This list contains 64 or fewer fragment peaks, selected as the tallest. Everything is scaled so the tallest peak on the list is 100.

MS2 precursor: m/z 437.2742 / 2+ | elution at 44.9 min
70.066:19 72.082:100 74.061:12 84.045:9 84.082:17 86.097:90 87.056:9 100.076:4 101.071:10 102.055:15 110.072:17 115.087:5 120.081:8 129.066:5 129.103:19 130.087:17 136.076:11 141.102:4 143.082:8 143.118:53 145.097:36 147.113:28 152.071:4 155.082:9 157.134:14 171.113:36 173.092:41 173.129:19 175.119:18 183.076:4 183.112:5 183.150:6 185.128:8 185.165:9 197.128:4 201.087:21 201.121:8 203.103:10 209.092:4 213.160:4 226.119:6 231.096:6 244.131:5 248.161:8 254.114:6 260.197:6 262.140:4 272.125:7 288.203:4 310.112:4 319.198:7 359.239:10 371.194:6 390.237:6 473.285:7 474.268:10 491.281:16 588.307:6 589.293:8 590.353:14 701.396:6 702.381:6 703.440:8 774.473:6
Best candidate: VAIVTAATK
Confidence in the match: firm
Mods: none
Chemical formula: C39H72N10O12
Theoretical neutral mass: 872.5331 Da
Bonds covered: 8 of 8
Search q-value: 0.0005
Taxon: Caenorhabditis elegans
Observed mass: 872.534 Da
Order not shown by the fragments: none
Ions assigned:
70.066 19 ?
72.082 100 imm(V)
74.061 12 imm(T)
84.045 9 ?
84.082 17 imm(K-NH3)
86.097 90 imm(L/I)
87.056 9 ?
100.076 4 ?
101.071 10 ?
102.055 15 ?
110.072 17 ?
115.087 5 internal-AA-CO
120.081 8 ?
129.066 5 ?
129.103 19 y1-H2O
130.087 17 y1-NH3
136.076 11 ?
141.102 4 ?
143.082 8 internal-AA
143.118 53 a2
145.097 36 ?
147.113 28 y1
152.071 4 ?
155.082 9 ?
157.134 14 internal-AI-CO
171.113 36 b2
173.092 41 ?
173.129 19 ?
175.119 18 ?
183.076 4 ?
183.112 5 ?
183.150 6 ?
185.128 8 internal-AI
185.165 9 internal-IV-CO
197.128 4 ?
201.087 21 ?
201.121 8 ?
203.103 10 ?
209.092 4 ?
213.160 4 internal-IV
226.119 6 internal-TAA-H2O
231.096 6 ?
244.131 5 internal-TAA
248.161 8 y2
254.114 6 ?
260.197 6 ?
262.140 4 ?
272.125 7 ?
288.203 4 ?
310.112 4 ?
319.198 7 y3
359.239 10 ?
371.194 6 ?
390.237 6 y4
473.285 7 ?
474.268 10 ?
491.281 16 y5
588.307 6 ?
589.293 8 ?
590.353 14 y6
701.396 6 ?
702.381 6 ?
703.440 8 y7
774.473 6 y8
Probable co-eluting peptide: TALDNAIR, 2+, precursor 437.24. Ions: b2 173.092, y1 175.119, y2 288.203, y3 359.239, y4 473.285, y5 588.307, y6 701.396

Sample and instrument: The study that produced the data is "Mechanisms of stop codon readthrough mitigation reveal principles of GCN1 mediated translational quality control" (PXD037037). The study covers Caenorhabditis elegans and Homo sapiens. Enzyme used for proteolysis: trypsin. Fragmentation was carried out by HCD, with Q Exactive HF as the instrument.